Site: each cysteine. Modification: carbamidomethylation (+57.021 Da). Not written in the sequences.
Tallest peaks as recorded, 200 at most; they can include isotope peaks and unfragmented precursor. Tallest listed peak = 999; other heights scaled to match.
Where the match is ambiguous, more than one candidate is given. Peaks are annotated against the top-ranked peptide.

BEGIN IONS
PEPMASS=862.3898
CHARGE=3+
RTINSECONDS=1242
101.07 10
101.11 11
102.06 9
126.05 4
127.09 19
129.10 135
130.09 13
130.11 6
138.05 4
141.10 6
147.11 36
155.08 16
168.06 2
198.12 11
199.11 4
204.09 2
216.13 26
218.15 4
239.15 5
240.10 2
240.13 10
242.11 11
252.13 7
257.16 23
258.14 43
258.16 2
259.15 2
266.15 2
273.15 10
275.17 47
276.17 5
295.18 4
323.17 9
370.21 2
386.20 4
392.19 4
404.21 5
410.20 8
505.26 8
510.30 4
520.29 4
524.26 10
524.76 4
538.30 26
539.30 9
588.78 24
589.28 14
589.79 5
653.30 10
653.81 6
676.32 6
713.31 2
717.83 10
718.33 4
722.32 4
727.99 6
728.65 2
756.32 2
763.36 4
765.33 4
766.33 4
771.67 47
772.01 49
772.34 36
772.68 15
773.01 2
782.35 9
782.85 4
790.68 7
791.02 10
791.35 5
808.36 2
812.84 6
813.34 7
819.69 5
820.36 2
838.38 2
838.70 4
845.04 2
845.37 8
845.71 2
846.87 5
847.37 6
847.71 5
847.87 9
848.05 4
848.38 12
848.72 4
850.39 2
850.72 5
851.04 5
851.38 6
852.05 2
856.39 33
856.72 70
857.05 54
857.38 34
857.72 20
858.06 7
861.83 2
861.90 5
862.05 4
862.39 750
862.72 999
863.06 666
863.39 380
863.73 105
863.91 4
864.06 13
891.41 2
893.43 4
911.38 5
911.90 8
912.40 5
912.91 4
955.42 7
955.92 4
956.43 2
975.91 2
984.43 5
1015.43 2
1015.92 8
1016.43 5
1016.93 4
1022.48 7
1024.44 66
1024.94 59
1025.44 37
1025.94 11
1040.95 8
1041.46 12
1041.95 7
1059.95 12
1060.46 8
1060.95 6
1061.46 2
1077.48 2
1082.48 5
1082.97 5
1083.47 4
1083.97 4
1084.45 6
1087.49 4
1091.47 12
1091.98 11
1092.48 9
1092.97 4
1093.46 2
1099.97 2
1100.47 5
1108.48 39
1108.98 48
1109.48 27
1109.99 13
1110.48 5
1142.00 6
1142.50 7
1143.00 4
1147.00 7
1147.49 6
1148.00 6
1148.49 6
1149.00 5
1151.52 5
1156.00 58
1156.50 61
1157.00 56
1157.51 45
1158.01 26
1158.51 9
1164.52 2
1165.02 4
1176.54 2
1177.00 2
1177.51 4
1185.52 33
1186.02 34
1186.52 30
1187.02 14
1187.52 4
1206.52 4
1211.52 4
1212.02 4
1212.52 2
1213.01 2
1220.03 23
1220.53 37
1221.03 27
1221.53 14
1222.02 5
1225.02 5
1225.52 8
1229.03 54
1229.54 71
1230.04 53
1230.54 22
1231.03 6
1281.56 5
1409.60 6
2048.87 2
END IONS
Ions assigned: 147.11 (y1 +K) | 275.17 (y2 +Q) | 404.21 (y3 +E) | 505.26 (y4 +T) | 676.32 (y6 +GN) | 763.36 (y7 +S) | 891.41 (y8 +Q) | 524.26 (y9^2 +R) | 588.78 (y10^2 +E) | 653.30 (y11^2 +E) | 717.83 (y12^2 +E) | 782.35 (y13^2 +E) | 846.87 (y14^2 +E) | 911.38 (y15^2 +E) | 975.91 (y16^2 +E) | 1024.44 (y17^2 +P) | 1059.95 (y18^2 +A) | 1108.48 (y19^2 +P) | 771.67 (y20^3 +P) | 1185.52 (y21^2 +G) | 790.68 (y21^3) | 1229.03 (y22^2 +S) | 819.69 (y22^3) | 216.13 (b2 +KS) | 273.15 (b3 +G) | 370.21 (b4 +P) | 538.30 (b6 +PA) | 893.43 (b9 +PEE) | 1022.48 (b10 +E) | 1151.52 (b11 +E) | 1409.60 (b13 +EE) | 847.87 (b15^2 +ER) | 955.42 (b17^2 +QS) | 1040.95 (b19^2 +GN) | 1091.47 (b20^2 +T) | 1156.00 (b21^2 +E) | 1220.03 (b22^2 +Q) | 129.10 (y1-H2O) | 130.09 (y1-NH3) | 257.16 (y2-H2O) | 258.14 (y2-NH3) | 386.20 (y3-H2O) | 1015.43 (y17-H2O^2) | 1015.92 (y17-NH3^2) | 1099.97 (y19-NH3^2) | 1177.00 (y21-NH3^2) | 198.12 (b2-H2O) | 199.11 (b2-NH3) | 520.29 (b6-H2O) | 1082.48 (b20-H2O^2) | 1147.00 (b21-H2O^2) | 1211.52 (b22-NH3^2) | 101.11 (a1) | 510.30 (a6) | 856.39 (precursor-H2O^3) | 856.72 (precursor-NH3^3) | 862.39 (precursor^3) | 127.09 (int GP-CO) | 155.08 (int GP) | 242.11 (int SGP) | 252.13 (int GPP) | 266.15 (int PPA) | 323.17 (int GPPA) | 101.07 (immonium Q) | 102.06 (immonium E) | 130.11 (y1-H2O+i) | 258.16 (y2-H2O+i) | 259.15 (y2-NH3+i) | 276.17 (y2+i) | 524.76 (y9^2+i) | 539.30 (b6+i) | 589.28 (y10^2+i) | 589.79 (y10^2+2i) | 653.81 (y11^2+i) | 718.33 (y12^2+i) | 772.01 (y20^3+i) | 772.34 (y20^3+2i) | 772.68 (y20^3+3i) | 782.85 (y13^2+i) | 791.02 (y21^3+i) | 791.35 (y21^3+2i) | 847.37 (y14^2+i) | 848.38 (b15^2+i) | 857.05 (precursor-NH3^3+i) | 857.38 (precursor-NH3^3+2i) | 857.72 (precursor-NH3^3+3i) | 862.72 (precursor^3+i) | 863.06 (precursor^3+2i) | 863.39 (precursor^3+3i) | 955.92 (b17^2+i) | 956.43 (b17^2+2i) | 1016.43 (y17-NH3^2+i) | 1016.93 (y17-NH3^2+2i) | 1024.94 (y17^2+i) | 1025.44 (y17^2+2i) | 1025.94 (y17^2+3i) | 1041.46 (b19^2+i) | 1041.95 (b19^2+2i) | 1060.46 (y18^2+i) | 1060.95 (y18^2+2i) | 1061.46 (y18^2+3i) | 1082.97 (b20-H2O^2+i) | 1083.47 (b20-H2O^2+2i) | 1083.97 (b20-H2O^2+3i) | 1091.98 (b20^2+i) | 1092.48 (b20^2+2i) | 1092.97 (b20^2+3i) | 1100.47 (y19-NH3^2+i) | 1108.98 (y19^2+i) | 1109.48 (y19^2+2i) | 1109.99 (y19^2+3i) | 1147.49 (b21-H2O^2+i) | 1148.00 (b21-H2O^2+2i) | 1148.49 (b21-H2O^2+3i) | 1156.50 (b21^2+i) | 1157.00 (b21^2+2i) | 1157.51 (b21^2+3i) | 1177.51 (y21-NH3^2+i) | 1186.02 (y21^2+i) | 1186.52 (y21^2+2i) | 1187.02 (y21^2+3i) | 1212.02 (b22-NH3^2+i) | 1212.52 (b22-NH3^2+2i) | 1213.01 (b22-NH3^2+3i) | 1220.53 (b22^2+i) | 1221.03 (b22^2+2i) | 1221.53 (b22^2+3i) | 1229.54 (y22^2+i) | 1230.04 (y22^2+2i) | 1230.54 (y22^2+3i)
Peptide call: KSGPPAPEEEEEEERQSGNTEQK 99%
Modified residues: none
Formula: C104H165N31O46
Precursor mass error: -1.9 ppm
Bond coverage: 21 of 22
Source protein: Sister chromatid cohesion protein PDS5 homolog B (PDS5B, Q9NTI5)
Organism: Homo sapiens
Order not fixed by the main ion series: G18-N19

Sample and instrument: Organism(s): Homo sapiens. Conditions of this sample: method: strong cation exchange fractionation; extract: strong cation exchange peptide fraction; fraction: SCX fraction 4. Digested with trypsin. Fragmentation = HCD.